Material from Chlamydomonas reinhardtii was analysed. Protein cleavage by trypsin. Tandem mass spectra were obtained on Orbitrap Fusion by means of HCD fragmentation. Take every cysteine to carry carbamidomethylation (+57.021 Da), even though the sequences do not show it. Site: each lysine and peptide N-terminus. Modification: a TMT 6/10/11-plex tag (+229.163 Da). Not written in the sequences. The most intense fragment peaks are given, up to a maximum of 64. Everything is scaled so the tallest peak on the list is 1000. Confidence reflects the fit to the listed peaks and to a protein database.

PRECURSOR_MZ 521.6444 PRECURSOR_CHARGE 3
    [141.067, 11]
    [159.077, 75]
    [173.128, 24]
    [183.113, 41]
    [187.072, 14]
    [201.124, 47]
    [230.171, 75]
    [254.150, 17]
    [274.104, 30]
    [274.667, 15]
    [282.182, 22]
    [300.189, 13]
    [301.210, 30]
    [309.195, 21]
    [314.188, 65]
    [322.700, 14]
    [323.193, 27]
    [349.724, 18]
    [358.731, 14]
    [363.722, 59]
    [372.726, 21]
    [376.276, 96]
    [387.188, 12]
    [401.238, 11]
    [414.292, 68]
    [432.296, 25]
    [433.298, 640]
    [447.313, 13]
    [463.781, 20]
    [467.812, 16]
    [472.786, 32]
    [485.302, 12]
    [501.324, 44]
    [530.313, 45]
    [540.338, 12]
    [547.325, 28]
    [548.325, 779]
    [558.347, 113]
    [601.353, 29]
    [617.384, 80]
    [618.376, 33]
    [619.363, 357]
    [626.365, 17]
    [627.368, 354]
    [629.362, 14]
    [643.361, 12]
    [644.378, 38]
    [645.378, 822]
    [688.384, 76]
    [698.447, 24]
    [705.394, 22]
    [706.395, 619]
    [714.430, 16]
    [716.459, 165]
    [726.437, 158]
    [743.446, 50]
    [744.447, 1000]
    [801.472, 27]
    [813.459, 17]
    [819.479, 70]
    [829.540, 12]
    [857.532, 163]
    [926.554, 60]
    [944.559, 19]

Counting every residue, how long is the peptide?
The peptide is 10 residues long.

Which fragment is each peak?
376.276 [y1], 433.298 [y2], 744.447 [y5], 372.726 [y5 2+], 857.532 [y6], 944.559 [y7], 472.786 [y7 2+], 619.363 [b3], 706.395 [b4], 819.479 [b5], 726.437 [y5-H2O], 363.722 [y5-H2O 2+], 926.554 [y7-H2O], 463.781 [y7-H2O 2+], 601.353 [b3-H2O], 688.384 [b4-H2O], 801.472 [b5-H2O], 173.128 [int SL-CO], 183.113 [int SL-H2O], 201.124 [int SL], 254.150 [int VPG], 230.171 [tag ion]

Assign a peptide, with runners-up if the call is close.
LEFSLDVPGK
Estimated probability: 90%
Not ruled out: LEFSLVDPGK - 5%
The peaks leave doubt about the order of one residue pair.

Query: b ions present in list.
b3, b4 and b5.

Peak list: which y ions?
y1, y2, y5, y6 and y7.